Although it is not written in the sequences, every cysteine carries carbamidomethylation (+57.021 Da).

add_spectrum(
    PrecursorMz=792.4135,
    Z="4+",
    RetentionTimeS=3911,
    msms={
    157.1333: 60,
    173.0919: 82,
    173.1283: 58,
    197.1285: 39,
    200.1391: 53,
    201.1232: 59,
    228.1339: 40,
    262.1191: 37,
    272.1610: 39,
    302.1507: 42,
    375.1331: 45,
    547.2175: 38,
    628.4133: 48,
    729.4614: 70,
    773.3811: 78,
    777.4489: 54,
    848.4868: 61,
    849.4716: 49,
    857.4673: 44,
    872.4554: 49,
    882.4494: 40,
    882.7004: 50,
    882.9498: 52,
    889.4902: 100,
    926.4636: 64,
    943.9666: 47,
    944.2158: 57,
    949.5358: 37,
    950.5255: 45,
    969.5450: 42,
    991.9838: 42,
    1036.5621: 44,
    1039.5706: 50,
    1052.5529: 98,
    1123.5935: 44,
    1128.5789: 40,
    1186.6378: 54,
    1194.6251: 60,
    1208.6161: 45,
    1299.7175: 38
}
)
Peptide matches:
#1 TAVCDIPPRGLKMSATFIGN[+0.9840]STAIQELFK (prob. 0.85)
Modifications: deamidation on N20; Molecular formula: C140H228N36O43S2; Mass error: +1.5 ppm; Cleavages seen: 8 of 28; Neutral mass: 3165.625 Da; Order taken from the database: T1-A2, C4-D5, I6-I18, G19-N20, I24-K29
Peak labels:
173.0919 b2
848.4868 y7
777.4489 y6
1208.6161 y11
1036.5621 y9
272.1610 b3
547.2175 b5
949.5358 y8

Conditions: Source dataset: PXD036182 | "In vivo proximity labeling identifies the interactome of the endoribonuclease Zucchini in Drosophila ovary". organism=Drosophila melanogaster. The sample: material: ovary; genotype: transgenic Zucchini-TurboID; treatment: bait: Zucchini-TurboID; extract: streptavidin-enriched biotinylated peptides. Proteins were subjected to digestion with trypsin. Data were collected with HCD fragmentation on Orbitrap Eclipse.